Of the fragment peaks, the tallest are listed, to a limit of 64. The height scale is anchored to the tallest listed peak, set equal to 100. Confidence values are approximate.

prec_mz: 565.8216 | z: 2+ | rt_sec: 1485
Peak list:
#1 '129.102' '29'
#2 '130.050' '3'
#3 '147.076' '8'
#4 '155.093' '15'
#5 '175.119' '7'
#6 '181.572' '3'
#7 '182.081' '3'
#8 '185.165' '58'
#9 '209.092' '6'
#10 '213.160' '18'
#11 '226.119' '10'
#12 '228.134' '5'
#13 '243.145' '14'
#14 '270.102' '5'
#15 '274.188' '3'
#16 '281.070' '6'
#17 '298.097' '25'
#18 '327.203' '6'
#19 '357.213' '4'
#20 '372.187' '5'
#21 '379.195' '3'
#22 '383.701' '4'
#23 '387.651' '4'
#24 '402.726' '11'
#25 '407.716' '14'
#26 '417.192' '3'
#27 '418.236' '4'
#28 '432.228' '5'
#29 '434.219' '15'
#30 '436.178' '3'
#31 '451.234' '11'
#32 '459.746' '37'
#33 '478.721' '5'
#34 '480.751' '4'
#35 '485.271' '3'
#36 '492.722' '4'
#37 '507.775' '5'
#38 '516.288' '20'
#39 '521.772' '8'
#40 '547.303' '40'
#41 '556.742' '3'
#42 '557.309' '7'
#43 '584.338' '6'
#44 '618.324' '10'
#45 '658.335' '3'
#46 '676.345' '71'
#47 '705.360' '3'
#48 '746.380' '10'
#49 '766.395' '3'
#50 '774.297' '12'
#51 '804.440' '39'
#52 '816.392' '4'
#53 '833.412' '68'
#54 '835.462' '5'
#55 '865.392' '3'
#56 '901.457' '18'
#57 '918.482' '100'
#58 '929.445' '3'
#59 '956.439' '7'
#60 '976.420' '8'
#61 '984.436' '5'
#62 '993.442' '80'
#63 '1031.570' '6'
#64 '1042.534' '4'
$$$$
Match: VINKEIC[Carbamidomethyl]VR
Reliability: very strong, 99%
Modified residues: carbamidomethylation on C7 | Molecular formula: C48H87N15O14S | Monoisotopic mass: 1129.6278 Da | Mass error: +0.8 ppm | Share of listed intensity explained: 56% | Cleavages seen: 8 of 8 | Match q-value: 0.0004 | Protein's organism: Homo sapiens | Precursor neutral mass: 1129.629 Da | Residues whose order the peaks leave open: none
Assigned peaks: 175.12 = y1, 274.19 = y2, 434.22 = y3, 547.30 = y4, 676.35 = y5, 804.44 = y6, 402.73 = y6++, 918.48 = y7, 459.75 = y7++, 1031.57 = y8, 516.29 = y8++, 213.16 = b2, 327.20 = b3, 584.34 = b5, 417.19 = y3-NH3, 658.34 = y5-H2O, 901.46 = y7-NH3, 451.23 = y7-NH3++, 507.78 = y8-NH3++, 185.17 = a2, 557.31 = prec-NH3++, 228.13 = internal-IN, 243.15 = internal-NK, 372.19 = internal-NKE, 485.27 = internal-INKE

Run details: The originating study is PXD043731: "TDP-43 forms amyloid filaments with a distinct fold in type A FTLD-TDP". Sampled organism(s): Homo sapiens. Protein digestion was performed with chymotrypsin. Mass spectrometer Orbitrap Eclipse, fragmentation HCD.